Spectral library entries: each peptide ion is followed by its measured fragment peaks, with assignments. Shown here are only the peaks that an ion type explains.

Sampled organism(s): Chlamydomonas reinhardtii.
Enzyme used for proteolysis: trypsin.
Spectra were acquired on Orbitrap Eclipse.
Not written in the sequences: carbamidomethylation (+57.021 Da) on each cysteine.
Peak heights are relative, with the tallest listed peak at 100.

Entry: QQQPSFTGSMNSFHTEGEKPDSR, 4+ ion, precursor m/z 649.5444
239.114[10%] (b2-H2O)
240.098[27%] (b2-NH3)
257.124[19%] (b2)
262.151[55%] (y2)
367.173[15%] (b3-H2O)
368.157[29%] (b3-NH3)
385.183[10%] (b3)
394.698[7%] (y7++)
474.231[21%] (y4)
501.900[7%] (y13+++)
551.258[10%] (b5-H2O)
553.500[18%] (y20++++)
553.750[14%] (y20++++ M+1)
569.268[6%] (b5)
574.590[8%] (y15+++)
578.273[12%] (y10++)
593.597[5%] (y16+++)
593.932[9%] (y16+++ M+1)
627.280[14%] (y17+++)
645.041[56%] (prec-H2O++++)
645.292[93%] (prec-NH3++++)
676.302[8%] (y18+++)
698.321[7%] (b6-H2O)
737.664[61%] (y20+++)
737.998[100%] (y20+++ M+1)
743.835[8%] (y13-NH3++)
752.344[28%] (y13++)
788.389[12%] (y7)
817.865[13%] (y14++)
889.891[36%] (y16++)
917.429[5%] (y8)
931.407[9%] (y17-H2O++)
940.415[26%] (y17++)
1013.948[9%] (y18++)
1018.480[13%] (y9)
1057.467[8%] (y19++)
1155.537[6%] (y10)
Probability: 99%

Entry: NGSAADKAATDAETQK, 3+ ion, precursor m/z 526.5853
155.045[5%] (b2-NH3)
159.076[7%] (internal SA)
172.072[47%] (b2)
217.082[6%] (internal TD)
230.113[5%] (internal TQ)
231.109[6%] (a3)
241.093[21%] (b3-H2O)
242.077[8%] (b3-NH3)
244.129[10%] (y4-H2O++)
257.161[5%] (y2-H2O)
258.145[6%] (y2-NH3)
259.104[20%] (b3)
275.172[6%] (y2)
312.130[13%] (b4-H2O)
313.114[7%] (b4-NH3)
315.166[7%] (internal ADK)
346.166[6%] (y6++)
376.219[24%] (y3)
386.204[8%] (internal AADK)
396.691[17%] (y7++)
487.251[8%] (y4-H2O)
505.261[18%] (y4)
520.581[100%] (prec-H2O+++)
531.775[16%] (y10++)
576.299[46%] (y5)
589.288[25%] (y11++)
615.802[10%] (y12-H2O++)
624.807[75%] (y12++)
651.320[12%] (y13-H2O++)
660.325[94%] (y13++)
673.314[6%] (y6-H2O)
691.325[44%] (y6)
694.836[10%] (y14-H2O++)
698.310[6%] (b8-NH3)
703.841[75%] (y14++)
715.336[7%] (b8)
723.346[6%] (y15-H2O++)
723.847[8%] (y15-H2O++ M+1)
732.352[43%] (y15++)
769.346[5%] (b9-NH3)
786.373[8%] (b9)
792.373[43%] (y7)
863.409[38%] (y8)
916.435[5%] (y9-H2O)
934.446[32%] (y9)
Probability: 99%